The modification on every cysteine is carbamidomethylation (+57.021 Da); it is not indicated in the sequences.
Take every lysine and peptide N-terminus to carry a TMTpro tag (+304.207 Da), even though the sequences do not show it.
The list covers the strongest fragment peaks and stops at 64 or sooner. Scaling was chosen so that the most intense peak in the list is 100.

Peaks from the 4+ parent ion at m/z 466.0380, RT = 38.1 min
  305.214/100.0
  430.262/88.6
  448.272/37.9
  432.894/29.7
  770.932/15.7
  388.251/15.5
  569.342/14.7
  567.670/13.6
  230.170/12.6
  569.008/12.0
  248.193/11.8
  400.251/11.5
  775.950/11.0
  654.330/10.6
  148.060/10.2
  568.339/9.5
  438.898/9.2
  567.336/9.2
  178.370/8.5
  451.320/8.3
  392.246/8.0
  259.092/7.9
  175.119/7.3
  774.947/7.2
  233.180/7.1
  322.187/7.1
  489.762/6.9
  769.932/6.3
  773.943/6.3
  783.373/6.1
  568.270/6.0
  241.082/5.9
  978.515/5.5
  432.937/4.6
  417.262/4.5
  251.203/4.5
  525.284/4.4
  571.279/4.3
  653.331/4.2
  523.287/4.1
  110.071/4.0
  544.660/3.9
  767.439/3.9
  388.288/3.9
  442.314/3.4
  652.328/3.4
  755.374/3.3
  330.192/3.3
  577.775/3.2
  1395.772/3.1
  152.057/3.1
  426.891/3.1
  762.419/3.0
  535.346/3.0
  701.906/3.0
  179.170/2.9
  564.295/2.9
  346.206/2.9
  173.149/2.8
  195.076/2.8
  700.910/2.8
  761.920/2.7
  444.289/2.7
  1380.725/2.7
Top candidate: RTETADKK (90%)
Formula: C62[13C]21H144N16[15N]6O24
Calculated monoisotopic mass: 1860.1250 Da
Precursor mass error: -1.2 ppm
Matched intensity: 21%
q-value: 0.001
Taxon: Mus musculus
Observed mass: 1860.123 Da
Explained peaks: 451.320 -> y1 +K, 442.314 -> y2++ +K, 535.346 -> y4++ +AD, 700.910 -> y7++ +TET, 346.206 -> b3++ +RTE, 978.515 -> b6 +TAD, 489.762 -> b6++, 305.214 -> tag ion

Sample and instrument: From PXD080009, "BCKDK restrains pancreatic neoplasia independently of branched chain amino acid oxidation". Material from Mus musculus was analysed. Recorded for this sample: material: pancreas tissue; extract: phosphopeptide enrichment (Fe-NTA). Cleavage enzyme: trypsin. Measured on Orbitrap Fusion Lumos (HCD).